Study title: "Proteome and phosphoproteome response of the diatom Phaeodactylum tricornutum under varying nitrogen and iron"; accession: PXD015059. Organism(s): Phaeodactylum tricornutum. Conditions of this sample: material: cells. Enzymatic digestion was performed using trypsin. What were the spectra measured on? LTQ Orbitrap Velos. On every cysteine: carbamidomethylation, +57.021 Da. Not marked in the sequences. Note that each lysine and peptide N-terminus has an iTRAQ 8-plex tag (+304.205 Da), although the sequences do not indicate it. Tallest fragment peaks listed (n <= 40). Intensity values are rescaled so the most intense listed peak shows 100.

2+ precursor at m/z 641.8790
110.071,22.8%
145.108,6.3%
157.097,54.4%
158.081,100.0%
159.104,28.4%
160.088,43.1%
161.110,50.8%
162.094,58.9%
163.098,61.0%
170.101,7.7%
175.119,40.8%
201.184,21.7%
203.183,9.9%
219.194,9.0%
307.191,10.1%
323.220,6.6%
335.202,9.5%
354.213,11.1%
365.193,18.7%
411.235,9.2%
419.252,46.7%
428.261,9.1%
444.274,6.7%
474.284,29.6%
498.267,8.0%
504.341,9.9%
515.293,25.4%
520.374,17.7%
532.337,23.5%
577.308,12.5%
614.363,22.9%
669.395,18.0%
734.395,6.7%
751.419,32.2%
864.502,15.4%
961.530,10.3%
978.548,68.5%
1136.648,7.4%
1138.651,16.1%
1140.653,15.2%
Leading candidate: NLHVSGPVR
Match confidence: 99%
Monoisotopic mass: 1281.7460 Da
Matched intensity: 31%
Protein: Small ribosomal subunit protein uS10 domain-containing protein (PTTT1_LOCUS33164, A0A8J9X5R5)
Location: 49-57
Species: Phaeodactylum tricornutum
Neutral mass: 1281.743 Da
Order taken from the database: G6-V8
Interpreted peaks: 110.071 imm(H), 175.119 y1, 354.213 y3-NH3, 411.235 y4-NH3, 419.252 b1, 428.261 y4, 498.267 y5-NH3, 504.341 a2, 515.293 y5, 532.337 b2, 614.363 y6, 669.395 b3, 734.395 y7-NH3, 751.419 y7, 864.502 y8